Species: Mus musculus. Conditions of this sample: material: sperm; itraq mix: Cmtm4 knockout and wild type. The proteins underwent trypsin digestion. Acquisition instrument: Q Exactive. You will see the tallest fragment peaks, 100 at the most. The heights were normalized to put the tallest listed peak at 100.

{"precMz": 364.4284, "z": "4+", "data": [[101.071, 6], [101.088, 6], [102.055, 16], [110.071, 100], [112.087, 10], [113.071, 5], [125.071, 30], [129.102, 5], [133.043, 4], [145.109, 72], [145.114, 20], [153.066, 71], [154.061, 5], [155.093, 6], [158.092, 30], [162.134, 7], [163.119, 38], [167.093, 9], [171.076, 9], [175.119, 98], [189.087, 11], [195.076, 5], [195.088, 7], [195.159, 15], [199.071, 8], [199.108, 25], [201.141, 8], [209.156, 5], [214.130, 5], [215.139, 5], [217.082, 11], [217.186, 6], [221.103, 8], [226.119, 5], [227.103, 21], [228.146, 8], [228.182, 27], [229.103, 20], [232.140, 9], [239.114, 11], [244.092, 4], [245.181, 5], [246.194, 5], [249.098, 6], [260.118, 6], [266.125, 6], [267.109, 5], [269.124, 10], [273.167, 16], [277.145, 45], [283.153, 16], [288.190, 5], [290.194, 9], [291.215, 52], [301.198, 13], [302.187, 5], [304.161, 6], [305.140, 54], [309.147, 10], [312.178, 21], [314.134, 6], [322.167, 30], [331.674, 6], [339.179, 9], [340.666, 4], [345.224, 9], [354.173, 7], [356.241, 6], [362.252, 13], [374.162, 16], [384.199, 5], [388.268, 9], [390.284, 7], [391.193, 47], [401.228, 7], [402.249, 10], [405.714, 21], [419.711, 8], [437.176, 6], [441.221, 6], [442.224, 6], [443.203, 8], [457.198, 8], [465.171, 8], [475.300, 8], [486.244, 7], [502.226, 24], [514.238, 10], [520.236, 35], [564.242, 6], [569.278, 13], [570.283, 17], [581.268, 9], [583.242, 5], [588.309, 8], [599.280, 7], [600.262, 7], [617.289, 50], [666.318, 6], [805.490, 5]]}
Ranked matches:
#1 [iTRAQ4plex]-C[Carbamidomethyl]C[Carbamidomethyl]TK[iTRAQ4plex]PESER - 99%
Mods: an iTRAQ 4-plex tag on the N-terminus, carbamidomethylation on C1, carbamidomethylation on C2 and an iTRAQ 4-plex tag on K4 | Share of listed intensity explained: 35% | Backbone bonds with an ion: 7 of 8 | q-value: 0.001 | Protein match: Albumin (ALB, P02769) | Organism: Bos taurus
Fragment annotation: immonium E = 102.06, immonium R-NH3 = 112.09, immonium C(cam) = 133.04, cleaved tag = 145.11, y_1-NH3 = 158.09, y_1 = 175.12, a_1 = 277.15, y_2 = 304.16, b_1 = 305.14, y_5++ = 309.15, PES internal = 314.13, y_3 = 391.19, b_4++ = 419.71, a_2 = 437.18, b_2 = 465.17, y_4-H2O = 502.23, y_4 = 520.24, y_5-H2O = 599.28, y_5-NH3 = 600.26, y_5 = 617.29